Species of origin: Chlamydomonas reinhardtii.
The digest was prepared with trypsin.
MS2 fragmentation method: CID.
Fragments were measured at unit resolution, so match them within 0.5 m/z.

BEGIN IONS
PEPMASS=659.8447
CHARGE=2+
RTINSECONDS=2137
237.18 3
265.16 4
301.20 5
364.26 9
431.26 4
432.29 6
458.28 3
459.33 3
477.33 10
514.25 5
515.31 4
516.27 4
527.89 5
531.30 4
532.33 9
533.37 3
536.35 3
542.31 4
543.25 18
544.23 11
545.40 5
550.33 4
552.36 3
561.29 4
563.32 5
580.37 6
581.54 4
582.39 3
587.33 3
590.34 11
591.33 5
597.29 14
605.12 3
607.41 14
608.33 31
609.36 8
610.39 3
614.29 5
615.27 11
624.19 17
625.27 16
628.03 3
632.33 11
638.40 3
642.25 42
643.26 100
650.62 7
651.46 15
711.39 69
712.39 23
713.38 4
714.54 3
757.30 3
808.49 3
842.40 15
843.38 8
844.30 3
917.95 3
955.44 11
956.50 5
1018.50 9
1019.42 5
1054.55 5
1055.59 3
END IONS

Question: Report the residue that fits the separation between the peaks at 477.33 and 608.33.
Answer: Between the peaks lies a gap of 131.00, matching methionine (M), for which the residue mass is 131.04.

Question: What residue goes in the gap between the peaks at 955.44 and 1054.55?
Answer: Delta = 99.11; match: valine (V) (residue mass 99.07).

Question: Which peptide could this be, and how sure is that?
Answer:
1. TYVLMPGQQPGK [99%]

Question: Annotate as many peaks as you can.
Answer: 237.18 -> a2; 265.16 -> b2; 301.20 -> y3; 364.26 -> b3; 459.33 -> b4-H2O; 477.33 -> b4; 527.89 -> y10^2+; 580.37 -> a5; 590.34 -> b5-H2O; 597.29 -> y6-NH3; 608.33 -> b5; 614.29 -> y6; 711.39 -> y7; 712.39 -> y7 13C; 842.40 -> y8; 843.38 -> y8 13C; 955.44 -> y9; 956.50 -> y9 13C; 1018.50 -> b9; 1019.42 -> b9 13C; 1054.55 -> y10; 1055.59 -> y10 13C

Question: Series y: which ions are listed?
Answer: y3, y6, y7, y8, y9 and y10.

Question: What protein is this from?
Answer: Enhancer of mRNA-decapping protein 4 C-terminal domain-containing protein (CHLRE_12g553100v5, A0A2K3D603), residues 899 to 910.

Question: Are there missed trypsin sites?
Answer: No site was missed.